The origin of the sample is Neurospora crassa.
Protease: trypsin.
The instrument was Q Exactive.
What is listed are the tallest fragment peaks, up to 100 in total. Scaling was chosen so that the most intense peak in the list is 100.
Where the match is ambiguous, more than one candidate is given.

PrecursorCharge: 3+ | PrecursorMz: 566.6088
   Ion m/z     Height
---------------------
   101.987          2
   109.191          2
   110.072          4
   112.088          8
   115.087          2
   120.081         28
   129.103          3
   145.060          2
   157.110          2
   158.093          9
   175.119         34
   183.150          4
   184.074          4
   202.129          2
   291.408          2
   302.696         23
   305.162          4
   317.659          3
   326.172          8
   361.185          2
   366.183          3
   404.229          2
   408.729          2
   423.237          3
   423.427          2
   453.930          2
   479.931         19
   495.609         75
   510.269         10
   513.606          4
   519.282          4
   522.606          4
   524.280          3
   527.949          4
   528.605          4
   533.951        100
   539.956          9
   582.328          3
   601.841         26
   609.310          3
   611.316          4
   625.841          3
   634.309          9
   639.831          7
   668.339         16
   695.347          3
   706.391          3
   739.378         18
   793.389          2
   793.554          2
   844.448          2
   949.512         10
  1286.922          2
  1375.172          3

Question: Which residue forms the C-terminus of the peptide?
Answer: Residue: arginine (R).

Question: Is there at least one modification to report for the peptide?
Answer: Yes, it bears phosphorylation on S3.

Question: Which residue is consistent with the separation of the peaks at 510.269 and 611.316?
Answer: The residue matching the gap of 101.047 is threonine (T), residue mass 101.048.

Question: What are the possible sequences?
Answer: {"DGS(+79.97)RPRPLAGTSTFR": "almost certain"}

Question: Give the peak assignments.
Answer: 112.088 [Imm-R-NH3], 120.081 [Imm-F], 145.060 [a2], 157.110 [y1-H2O], 158.093 [y1-NH3], 175.119 [y1], 305.162 [y2-NH3], 326.172 [b6-H3PO4++], 361.185 [y7-H2O++], 423.237 [y3], 510.269 [y4], 533.951 [p-H3PO4+++], 601.841 [y11++], 611.316 [y5], 639.831 [b13-H3PO4++], 668.339 [y6], 739.378 [y7], 949.512 [y9]

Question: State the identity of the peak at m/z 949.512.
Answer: m/z 949.512 is due to y9, that is, the last 9 residues (PLAGTSTFR), charge 1+.

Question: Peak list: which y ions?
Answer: y1, y3, y4, y5, y6, y7, y9 and y11.

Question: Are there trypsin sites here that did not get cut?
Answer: Count: 0.

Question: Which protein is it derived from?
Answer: MAP kinase kinase kinase (os-4, Q1K904), residues 151 to 165.